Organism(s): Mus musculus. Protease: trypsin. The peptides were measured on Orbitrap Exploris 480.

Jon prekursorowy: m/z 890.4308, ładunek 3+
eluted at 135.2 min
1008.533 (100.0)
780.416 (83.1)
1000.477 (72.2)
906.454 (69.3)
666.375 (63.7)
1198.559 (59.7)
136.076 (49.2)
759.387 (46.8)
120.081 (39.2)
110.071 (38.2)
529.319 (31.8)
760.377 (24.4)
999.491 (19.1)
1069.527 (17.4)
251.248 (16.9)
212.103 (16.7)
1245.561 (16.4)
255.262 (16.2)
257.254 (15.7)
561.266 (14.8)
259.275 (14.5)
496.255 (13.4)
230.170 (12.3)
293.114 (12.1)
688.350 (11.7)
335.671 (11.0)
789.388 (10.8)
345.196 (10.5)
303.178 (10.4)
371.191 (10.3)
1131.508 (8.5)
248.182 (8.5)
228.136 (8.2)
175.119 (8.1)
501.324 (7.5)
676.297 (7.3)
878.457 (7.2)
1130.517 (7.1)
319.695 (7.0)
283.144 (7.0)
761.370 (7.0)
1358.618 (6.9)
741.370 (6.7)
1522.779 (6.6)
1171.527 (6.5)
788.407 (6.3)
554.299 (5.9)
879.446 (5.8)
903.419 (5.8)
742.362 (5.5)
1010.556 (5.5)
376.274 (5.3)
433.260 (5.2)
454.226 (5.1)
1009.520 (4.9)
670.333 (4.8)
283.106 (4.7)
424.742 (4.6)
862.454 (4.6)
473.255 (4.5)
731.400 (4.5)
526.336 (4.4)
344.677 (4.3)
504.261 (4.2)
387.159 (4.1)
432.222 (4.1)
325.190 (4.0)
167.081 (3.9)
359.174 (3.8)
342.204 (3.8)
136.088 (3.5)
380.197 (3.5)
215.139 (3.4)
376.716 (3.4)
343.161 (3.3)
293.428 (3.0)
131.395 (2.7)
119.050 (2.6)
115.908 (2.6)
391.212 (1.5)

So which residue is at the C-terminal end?
Arginine (R).

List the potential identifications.
(tmt)-DQQSAFYEILNMPNLN(deam)EEQR
Posterior probability: 95%

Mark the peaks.
120.081,immonium F
136.076,immonium Y
175.119,y1
212.103,internal-PN
228.136,internal-LN
230.170,cleaved tag
293.114,internal-YE
303.178,y2
325.190,internal-PNL
343.161,internal-NLN(deam)
345.196,b1
359.174,internal-LNM
432.222,y3
473.255,b2
561.266,y4
670.333,b4-H2O
676.297,y5
688.350,b4
741.370,b5-H2O
742.362,b5-NH3
759.387,b5
789.388,y6
878.457,a6
903.419,y7
906.454,b6
1000.477,y8
1069.527,b7
1131.508,y9
1198.559,b8
1245.561,y10
1358.618,y11

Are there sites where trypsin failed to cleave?
The peptide contains none.

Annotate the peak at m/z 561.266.
Peak at m/z 561.266, assigned y4: the last 4 residues (EEQR), charge 1+.